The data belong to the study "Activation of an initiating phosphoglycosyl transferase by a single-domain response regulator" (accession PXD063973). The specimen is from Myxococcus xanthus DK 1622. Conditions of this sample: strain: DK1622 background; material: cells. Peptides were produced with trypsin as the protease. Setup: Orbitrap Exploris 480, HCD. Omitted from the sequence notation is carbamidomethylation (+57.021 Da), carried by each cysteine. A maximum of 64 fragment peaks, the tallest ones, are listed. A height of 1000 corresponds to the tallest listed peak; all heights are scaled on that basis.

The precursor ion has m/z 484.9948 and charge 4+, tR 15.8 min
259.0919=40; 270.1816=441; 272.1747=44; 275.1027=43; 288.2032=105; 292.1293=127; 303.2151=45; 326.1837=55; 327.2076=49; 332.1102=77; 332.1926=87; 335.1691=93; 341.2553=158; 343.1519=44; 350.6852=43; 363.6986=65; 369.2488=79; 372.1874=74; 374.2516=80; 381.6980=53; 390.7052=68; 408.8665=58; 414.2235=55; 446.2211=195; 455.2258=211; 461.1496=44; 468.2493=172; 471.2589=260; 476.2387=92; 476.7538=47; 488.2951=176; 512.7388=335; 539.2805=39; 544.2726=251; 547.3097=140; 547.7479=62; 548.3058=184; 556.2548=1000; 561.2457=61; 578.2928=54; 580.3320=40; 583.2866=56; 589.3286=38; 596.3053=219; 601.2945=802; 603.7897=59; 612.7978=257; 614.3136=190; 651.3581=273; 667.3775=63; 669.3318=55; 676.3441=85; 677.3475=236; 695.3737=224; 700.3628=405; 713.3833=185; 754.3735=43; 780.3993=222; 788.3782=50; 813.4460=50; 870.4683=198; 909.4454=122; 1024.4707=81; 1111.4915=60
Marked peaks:
556.2548 → y9++
270.1816 → internal GVL
512.7388 → y8++
651.3581 → y5
612.7978 → y10++
695.3737 → b7-H2O
780.3993 → y6
596.3053 → b6-H2O
455.2258 → y7++
446.2211 → y7-H2O++
614.3136 → b6
713.3833 → b7
488.2951 → y4
468.2493 → b4-H2O
909.4454 → y7
1024.4707 → y8
374.2516 → y3
332.1102 → internal SDE
372.1874 → internal KDAG
390.7052 → y6++
603.7897 → y10-H2O++
408.8665 → y10+++
326.1837 → y5++
381.6980 → y6-H2O++
303.2151 → y2
461.1496 → internal SDEE
259.0919 → internal EE
539.2805 → b5-H2O
ID: ELKDAGVLSDEEYNAKR
Confidence: high, 99%
Other possibilities: none close
Modified residues: none
Molecular formula: C82H133N23O31
Theoretical neutral mass: 1935.9538 Da
Matched intensity: 54%
Backbone bonds with an ion: 10 of 16
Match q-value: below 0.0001
Order taken from the database: E1-G6, K16-R17